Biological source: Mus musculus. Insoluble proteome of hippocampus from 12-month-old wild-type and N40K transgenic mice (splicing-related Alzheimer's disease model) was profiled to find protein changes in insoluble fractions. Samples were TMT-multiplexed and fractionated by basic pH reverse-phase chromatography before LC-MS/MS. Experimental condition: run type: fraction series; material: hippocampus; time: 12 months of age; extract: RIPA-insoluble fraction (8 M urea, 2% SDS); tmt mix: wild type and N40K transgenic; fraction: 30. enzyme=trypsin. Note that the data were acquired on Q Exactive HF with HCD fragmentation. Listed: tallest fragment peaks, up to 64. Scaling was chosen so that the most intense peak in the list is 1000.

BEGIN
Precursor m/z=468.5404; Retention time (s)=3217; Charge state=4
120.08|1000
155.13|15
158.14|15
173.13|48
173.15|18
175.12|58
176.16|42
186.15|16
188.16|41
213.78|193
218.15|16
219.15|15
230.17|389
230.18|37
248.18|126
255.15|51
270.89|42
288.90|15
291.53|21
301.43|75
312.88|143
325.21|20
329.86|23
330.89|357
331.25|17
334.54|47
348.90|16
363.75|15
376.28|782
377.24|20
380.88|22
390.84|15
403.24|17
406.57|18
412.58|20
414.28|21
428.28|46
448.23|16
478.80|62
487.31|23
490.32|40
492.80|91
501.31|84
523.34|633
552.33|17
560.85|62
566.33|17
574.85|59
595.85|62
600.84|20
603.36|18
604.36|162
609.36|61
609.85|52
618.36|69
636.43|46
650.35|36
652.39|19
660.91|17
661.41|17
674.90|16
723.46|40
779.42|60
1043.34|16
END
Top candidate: (+229.16)-RK(+229.16)EEFSLFK(+229.16), probability 99%
PTMs: a TMT 6/10/11-plex tag on the N-terminus, a TMT 6/10/11-plex tag on K2 and a TMT 6/10/11-plex tag on K9
Formula: C79[13C]12H146N17[15N]3O21
Precursor mass error: +2.1 ppm
Share of listed intensity explained: 62%
Bonds covered: 6 of 8
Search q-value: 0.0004
From protein: Metal transporter CNNM3 (Cnnm3, Q32NY4)
Position in protein: 480-488
Stretches of unproven order: R1-E3
Ions assigned: 376.28 = y1, 523.34 = y2, 636.43 = y3, 723.46 = y4, 291.53 = b3+++, 501.31 = b4++, 334.54 = b4+++, 574.85 = b5++, 618.36 = b6++, 412.58 = b6+++, 674.90 = b7++, 363.75 = b2-NH3++, 428.28 = b3-NH3++, 492.80 = b4-NH3++, 566.33 = b5-NH3++, 609.36 = b6-H2O++, 609.85 = b6-NH3++, 120.08 = immonium F, 230.17 = cleaved tag